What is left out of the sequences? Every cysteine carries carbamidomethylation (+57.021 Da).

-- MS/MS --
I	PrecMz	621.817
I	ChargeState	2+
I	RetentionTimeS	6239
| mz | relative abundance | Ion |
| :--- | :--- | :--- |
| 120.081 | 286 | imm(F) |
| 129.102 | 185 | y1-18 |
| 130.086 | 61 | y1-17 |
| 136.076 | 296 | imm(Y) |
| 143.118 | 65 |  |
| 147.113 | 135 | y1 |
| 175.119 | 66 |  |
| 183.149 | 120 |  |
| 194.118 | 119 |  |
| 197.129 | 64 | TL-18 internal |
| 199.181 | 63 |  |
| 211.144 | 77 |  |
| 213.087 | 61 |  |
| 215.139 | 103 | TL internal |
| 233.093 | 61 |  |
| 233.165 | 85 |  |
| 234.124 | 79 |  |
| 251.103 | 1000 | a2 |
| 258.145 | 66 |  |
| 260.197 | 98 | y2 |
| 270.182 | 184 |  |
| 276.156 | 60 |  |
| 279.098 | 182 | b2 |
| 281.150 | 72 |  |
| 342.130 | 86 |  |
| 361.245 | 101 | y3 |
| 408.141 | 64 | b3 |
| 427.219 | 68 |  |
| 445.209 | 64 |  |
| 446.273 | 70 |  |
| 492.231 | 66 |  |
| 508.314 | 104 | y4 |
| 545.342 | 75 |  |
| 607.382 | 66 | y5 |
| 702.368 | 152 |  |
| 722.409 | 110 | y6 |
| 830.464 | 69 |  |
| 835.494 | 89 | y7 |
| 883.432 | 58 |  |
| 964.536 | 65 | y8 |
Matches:
1. DYEIDVFTLK - 0.99
Modifications: none
Elemental formula: C58H87N11O19
Calculated monoisotopic mass: 1241.6180 Da
Backbone bonds with an ion: 8 of 9
Neutral mass: 1241.619 Da
Residues whose order the peaks leave open: D1-Y2

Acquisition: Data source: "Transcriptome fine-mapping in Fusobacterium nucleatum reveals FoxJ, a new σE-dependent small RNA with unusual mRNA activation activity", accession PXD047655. The sample was prepared from Fusobacterium nucleatum subsp. nucleatum ATCC 23726. Proteins were subjected to digestion with trypsin. Fragmentation: HCD; instrument: Orbitrap Fusion.